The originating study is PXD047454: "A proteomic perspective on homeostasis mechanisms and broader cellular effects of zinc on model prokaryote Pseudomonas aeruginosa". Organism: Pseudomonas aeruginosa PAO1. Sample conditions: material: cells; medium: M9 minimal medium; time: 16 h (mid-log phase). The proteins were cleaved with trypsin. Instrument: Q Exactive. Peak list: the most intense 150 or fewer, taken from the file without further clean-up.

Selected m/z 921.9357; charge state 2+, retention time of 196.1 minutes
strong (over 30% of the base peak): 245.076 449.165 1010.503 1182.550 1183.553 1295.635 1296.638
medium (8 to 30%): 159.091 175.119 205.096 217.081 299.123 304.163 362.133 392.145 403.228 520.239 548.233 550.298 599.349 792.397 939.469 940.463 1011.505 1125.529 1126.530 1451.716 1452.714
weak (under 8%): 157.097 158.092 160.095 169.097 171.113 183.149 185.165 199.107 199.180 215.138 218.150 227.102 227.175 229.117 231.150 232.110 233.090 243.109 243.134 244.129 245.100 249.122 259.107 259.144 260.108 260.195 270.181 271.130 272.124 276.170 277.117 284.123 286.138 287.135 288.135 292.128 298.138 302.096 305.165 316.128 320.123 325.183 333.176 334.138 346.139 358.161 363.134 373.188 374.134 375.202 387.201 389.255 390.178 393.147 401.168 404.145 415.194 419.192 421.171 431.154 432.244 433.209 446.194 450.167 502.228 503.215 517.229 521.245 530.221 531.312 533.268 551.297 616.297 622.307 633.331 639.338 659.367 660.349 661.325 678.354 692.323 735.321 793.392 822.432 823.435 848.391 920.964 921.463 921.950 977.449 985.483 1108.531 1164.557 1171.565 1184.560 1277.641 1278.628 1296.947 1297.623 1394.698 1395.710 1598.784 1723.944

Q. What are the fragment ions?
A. 175.12 (y1 +R); 304.16 (y2 +E); 403.23 (y3 +V); 550.30 (y4 +F); 678.35 (y5 +Q); 792.40 (y6 +N); 939.47 (y7 +F); 1010.50 (y8 +A); 1125.53 (y9 +D); 1182.55 (y10 +G); 1295.64 (y11 +L); 1394.70 (y12 +V); 1451.72 (y13 +G); 1598.78 (y14 +F); 245.08 (b2 +DE); 392.15 (b3 +F); 449.17 (b4 +G); 548.23 (b5 +V); 158.09 (y1-NH3); 287.14 (y2-NH3); 533.27 (y4-NH3); 660.35 (y5-H2O); 374.13 (b3-H2O); 431.15 (b4-H2O); 530.22 (b5-H2O); 217.08 (a2); 421.17 (a4); 520.24 (a5); 157.10 (int(GV)); 171.11 (int(LG)); 205.10 (int(FG)); 229.12 (int(VE)); 243.11 (int(NQ)); 249.12 (int(EF-CO)); 259.11 (int(EF-H2O)); 270.18 (int(GVL)); 277.12 (int(EF)); 286.14 (int(LGD)); 316.13 (int(EFG-H2O)); 334.14 (int(EFG)); 375.20 (int(QFV)); 390.18 (int(FNQ)); 433.21 (int(EFGV)); 260.11 (int(EF-H2O) M+1); 305.17 (y2 M+1); 393.15 (b3 M+1); 450.17 (b4 M+1); 521.25 (a5 M+1); 551.30 (y4 M+1); 1011.51 (y8 M+1); 1126.53 (y9 M+1); 1183.55 (y10 M+1); 1184.56 (y10 M+2); 1296.64 (y11 M+1); 1395.71 (y12 M+1); 1452.71 (y13 M+1)

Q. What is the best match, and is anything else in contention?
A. DEFGVLGDAFNQFVER - almost certain, 99%